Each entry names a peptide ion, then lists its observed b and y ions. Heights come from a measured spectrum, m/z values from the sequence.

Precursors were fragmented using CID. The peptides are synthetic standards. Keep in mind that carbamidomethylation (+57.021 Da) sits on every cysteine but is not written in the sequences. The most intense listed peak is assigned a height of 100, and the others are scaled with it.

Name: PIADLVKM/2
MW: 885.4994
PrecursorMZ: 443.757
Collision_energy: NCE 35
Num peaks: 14
150.0583 8 y1
211.1441 25 b2
278.1533 19 y2
282.1812 9 b3
369.2314 4 b7^2
377.2217 7 y3
397.2082 23 b4
490.3058 12 y4
510.2922 14 b5
605.3327 11 y5
609.3607 44 b6
676.3698 100 y6
737.4556 16 b7
789.4539 10 y7

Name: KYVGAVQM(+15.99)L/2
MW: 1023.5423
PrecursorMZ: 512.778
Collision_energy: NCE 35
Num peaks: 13
279.1373 52 y2
292.1656 10 b2
373.7134 9 b7^2
391.2340 40 b3
407.1959 38 y3
447.2311 100 b8^2
519.2925 54 b5
577.3014 5 y5
618.3610 62 b6
634.3229 39 y6
733.3913 18 y7
746.4196 45 b7
893.4550 11 b8

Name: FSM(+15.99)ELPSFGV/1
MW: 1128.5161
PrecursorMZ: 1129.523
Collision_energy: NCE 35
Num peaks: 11
322.1761 1 y3
506.2609 100 y5
511.1857 2 b4
619.3450 8 y6
624.2698 16 b5
721.3225 4 b6
748.3876 1 y7
808.3546 8 b7
895.4230 2 y8
955.4230 80 b8
1012.4445 17 b9

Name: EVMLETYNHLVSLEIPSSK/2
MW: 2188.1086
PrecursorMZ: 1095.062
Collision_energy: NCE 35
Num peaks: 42
360.1588 3 b3
418.2296 70 y4
473.2428 3 b4
531.3137 18 y5
602.2854 2 b5
605.3455 3 y11^2
615.7948 3 b10^2
660.3563 12 y6
662.3670 1 y12^2
665.3290 2 b11^2
703.3331 4 b6
708.8450 1 b12^2
743.8986 4 y13^2
765.3871 2 b13^2
773.4404 11 y7
794.4225 14 y14^2
829.9084 1 b14^2
858.9438 8 y15^2
860.4724 51 y8
866.3964 4 b7
886.4504 5 b15^2
915.4858 14 y16^2
934.9767 3 b16^2
959.5408 34 y9
978.4928 4 b17^2
981.0060 21 y17^2
1030.5403 28 y18^2
1072.6249 40 y10
1117.4983 11 b9
1209.6837 16 y11
1230.5823 20 b10
1323.7267 20 y12
1329.6508 45 b11
1416.6827 10 b12
1486.7900 12 y13
1529.7668 13 b13
1587.8376 26 y14
1658.8094 43 b14
1716.8802 9 y15
1771.8936 100 b15
1868.9463 1 b16
1955.9783 1 b17

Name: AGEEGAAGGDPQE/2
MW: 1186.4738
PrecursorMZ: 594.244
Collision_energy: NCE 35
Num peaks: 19
258.1085 4 b3
276.1190 4 y2
373.1718 89 y3
387.1510 16 b4
444.1725 4 b5
488.1987 23 y4
515.2096 72 b6
545.2202 34 y5
586.2467 100 b7
602.2416 50 y6
643.2682 18 b8
673.2787 55 y7
700.2897 23 b9
744.3159 12 y8
801.3373 26 y9
815.3166 83 b10
912.3694 3 b11
930.3799 8 y10
1040.4280 75 b12

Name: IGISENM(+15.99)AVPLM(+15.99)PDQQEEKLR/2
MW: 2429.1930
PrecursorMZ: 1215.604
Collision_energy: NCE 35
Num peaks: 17
545.3406 3 y4
674.3832 1 y5
761.3498 1 b7
802.4418 1 y6
832.3869 4 b8
930.5003 17 y7
931.4553 17 b9
965.9717 1 y16^2
1074.0090 1 y18^2
1141.5922 4 b11
1142.5801 27 y9
1288.6276 5 b12
1289.6155 6 y10
1499.7522 100 y12
1500.7073 10 b14
1598.8207 6 y13
1669.8578 4 y14

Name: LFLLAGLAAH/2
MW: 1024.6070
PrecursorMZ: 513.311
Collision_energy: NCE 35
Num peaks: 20
156.0768 3 y1
227.1139 9 y2
234.6319 3 y5^2
261.1598 41 b2
298.1510 16 y3
374.2438 48 b3
383.2345 11 y8^2
411.2350 12 y4
456.7687 16 y9^2
468.2565 100 y5
487.3279 39 b4
539.2936 75 y6
558.3650 62 b5
615.3865 10 b6
652.3777 60 y7
728.4705 15 b7
765.4617 94 y8
799.5076 8 b8
870.5447 3 b9
912.5302 5 y9

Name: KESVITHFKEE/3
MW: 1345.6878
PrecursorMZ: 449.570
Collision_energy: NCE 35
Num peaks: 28
148.0604 7 y1
173.0921 1 b3^2
222.6263 2 b4^2
258.1448 6 b2
276.6368 9 y4^2
277.1030 7 y2
279.1683 1 b5^2
329.6921 6 b6^2
345.1768 54 b3
395.6901 29 y6^2
398.2216 13 b7^2
405.1980 18 y3
444.2453 36 b4
452.2322 6 y7^2
471.7558 10 b8^2
501.7664 18 y8^2
535.8033 34 b9^2
545.2824 70 y9^2
552.2664 65 y4
557.3293 13 b5
600.3246 63 b10^2
609.8037 100 y10^2
658.3770 11 b6
689.3253 33 y5
790.3730 19 y6
795.4359 2 b7
903.4570 7 y7
942.5043 6 b8

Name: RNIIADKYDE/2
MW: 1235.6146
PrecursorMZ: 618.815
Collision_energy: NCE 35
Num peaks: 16
263.0874 5 y2
384.2354 5 b3
426.1507 8 y3
487.7745 31 b8^2
497.3195 20 b4
540.7640 3 y9^2
545.2880 100 b9^2
554.2457 24 y4
568.3566 20 b5
669.2726 5 y5
683.3835 35 b6
740.3098 8 y6
811.4785 36 b7
853.3938 2 y7
974.5418 5 b8
1080.5208 2 y9

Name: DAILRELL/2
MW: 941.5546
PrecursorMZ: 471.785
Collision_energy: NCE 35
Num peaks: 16
187.0713 17 b2
245.1860 19 y2
300.1554 40 b3
322.2105 2 y5^2
349.6952 5 b6^2
374.2286 5 y3
378.7525 48 y6^2
406.2372 56 b7^2
413.2395 15 b4
414.2711 9 y7^2
530.3297 28 y4
569.3406 9 b5
643.4138 100 y5
698.3832 26 b6
756.4978 24 y6
811.4672 78 b7